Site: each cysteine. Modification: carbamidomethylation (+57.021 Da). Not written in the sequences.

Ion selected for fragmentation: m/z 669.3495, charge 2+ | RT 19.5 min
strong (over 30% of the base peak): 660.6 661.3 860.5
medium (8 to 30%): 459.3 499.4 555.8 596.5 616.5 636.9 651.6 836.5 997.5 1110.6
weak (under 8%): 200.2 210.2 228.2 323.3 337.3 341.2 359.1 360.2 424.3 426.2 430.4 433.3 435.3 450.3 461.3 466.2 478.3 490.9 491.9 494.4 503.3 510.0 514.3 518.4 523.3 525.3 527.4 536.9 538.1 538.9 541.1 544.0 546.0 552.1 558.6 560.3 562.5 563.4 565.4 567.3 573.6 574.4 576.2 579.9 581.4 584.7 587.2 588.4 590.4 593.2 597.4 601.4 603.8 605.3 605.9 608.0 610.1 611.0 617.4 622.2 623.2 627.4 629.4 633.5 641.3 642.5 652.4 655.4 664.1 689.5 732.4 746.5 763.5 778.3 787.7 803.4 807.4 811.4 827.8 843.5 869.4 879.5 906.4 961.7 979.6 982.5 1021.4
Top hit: QVIHGNDDVGRK
P(correct): 99%
Theoretical neutral mass: 1336.6848 Da
Error: -0.2 ppm
Explained intensity: 56%
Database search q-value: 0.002
Precursor neutral mass: 1336.684 Da
Order not fixed by the main ion series: N6-D7, G10-K12
Annotation: y(3) at 360.2, y(4) at 459.3, y(5) at 574.4, y(7) at 803.4, y(8) at 860.5, y(9) at 997.5, y(9)++ at 499.4, y(10) at 1110.6, y(10)++ at 555.8, y(11)++ at 605.3, b(2) at 228.2, b(3) at 341.2, b(4) at 478.3, b(8) at 879.5, y(9)-H2O at 979.6, b(4)-NH3 at 461.3, b(7)-H2O at 746.5, a(2) at 200.2, b(11)++ or y(11)-H2O++ at 596.5, prec-H2O++ at 660.6, prec-NH3++ at 661.3

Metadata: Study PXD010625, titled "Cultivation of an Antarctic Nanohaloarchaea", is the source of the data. The protease used was trypsin. For these measurements the instrument was Orbitrap Fusion Lumos. Fragments were measured at unit resolution, so match them within 0.5 m/z.